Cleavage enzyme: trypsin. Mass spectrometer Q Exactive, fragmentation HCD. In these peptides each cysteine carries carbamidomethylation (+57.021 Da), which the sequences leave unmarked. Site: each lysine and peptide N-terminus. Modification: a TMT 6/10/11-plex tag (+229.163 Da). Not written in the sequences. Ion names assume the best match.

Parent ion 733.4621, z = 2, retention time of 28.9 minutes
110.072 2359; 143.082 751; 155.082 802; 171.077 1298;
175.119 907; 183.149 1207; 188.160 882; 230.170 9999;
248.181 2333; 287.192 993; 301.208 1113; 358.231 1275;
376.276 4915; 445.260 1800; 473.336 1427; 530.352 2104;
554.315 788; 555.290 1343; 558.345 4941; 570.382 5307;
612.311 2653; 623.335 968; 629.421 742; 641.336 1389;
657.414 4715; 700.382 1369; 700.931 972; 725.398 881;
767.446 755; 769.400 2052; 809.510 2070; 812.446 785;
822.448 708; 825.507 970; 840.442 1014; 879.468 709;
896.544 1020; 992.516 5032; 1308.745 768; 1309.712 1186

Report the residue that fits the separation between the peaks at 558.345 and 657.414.
The peaks are 99.069 apart, matching valine (V) with residue mass 99.068.

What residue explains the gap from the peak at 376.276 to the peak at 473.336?
The observed gap, 97.060, agrees with the residue mass of proline (P), 97.053.

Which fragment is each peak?
230.17 = tag ion, 301.21 = b1, 376.28 = y1, 445.26 = b3, 473.34 = y2, 530.35 = a4, 558.35 = b4, 570.38 = y3, 629.42 = a5, 657.41 = b5, 809.51 = y6, 825.51 = b7, 896.54 = b8

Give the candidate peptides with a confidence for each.
ASGLVPAAPPK (98%)